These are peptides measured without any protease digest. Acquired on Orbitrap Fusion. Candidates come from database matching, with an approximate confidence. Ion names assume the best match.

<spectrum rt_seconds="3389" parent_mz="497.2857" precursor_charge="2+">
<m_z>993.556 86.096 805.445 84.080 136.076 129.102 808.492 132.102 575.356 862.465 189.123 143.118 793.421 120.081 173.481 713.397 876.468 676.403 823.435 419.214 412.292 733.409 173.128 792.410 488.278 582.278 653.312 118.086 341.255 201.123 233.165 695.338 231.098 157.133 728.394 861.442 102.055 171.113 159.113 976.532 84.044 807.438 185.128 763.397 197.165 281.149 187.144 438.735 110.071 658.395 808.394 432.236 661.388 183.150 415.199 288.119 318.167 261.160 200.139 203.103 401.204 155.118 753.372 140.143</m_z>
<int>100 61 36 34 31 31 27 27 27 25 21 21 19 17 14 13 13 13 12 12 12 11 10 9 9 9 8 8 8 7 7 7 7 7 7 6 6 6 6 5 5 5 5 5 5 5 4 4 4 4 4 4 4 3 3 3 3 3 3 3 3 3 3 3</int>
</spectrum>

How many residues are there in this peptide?
It has 9 residues.

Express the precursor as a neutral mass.
By the relation M = (m/z − 1.00728) × 2, M is 992.557 Da.

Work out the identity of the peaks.
* 132.102 = y1
* 189.123 = y2
* 318.167 = y3
* 419.214 = y4
* 582.278 = y5
* 653.312 = y6
* 341.255 = b3
* 412.292 = b4
* 575.356 = b5
* 676.403 = b6
* 805.445 = b7
* 862.465 = b8
* 171.113 = y2-H2O
* 401.204 = y4-H2O
* 658.395 = b6-H2O
* 488.278 = p-H2O++
* 993.556 = p
* 288.119 = int(TEG)
* 84.044 = immonium E-H2O
* 84.080 = immonium K-NH3
* 86.096 = immonium L/I
* 102.055 = immonium E
* 136.076 = immonium Y

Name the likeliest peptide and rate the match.
KVLAYTEGL
How sure: firm, 99%
Close rivals: none

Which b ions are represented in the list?
b3, b4, b5, b6, b7 and b8.

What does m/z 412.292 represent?
The signal at m/z 412.292 corresponds to b4, namely the first 4 residues (KVLA), charge 1+.

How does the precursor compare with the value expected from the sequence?
m/z calculated: 497.2844. Resulting error: +2.6 ppm.

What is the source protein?
Neurobeachin (NBEA, Q8NFP9), residues 2195 to 2203.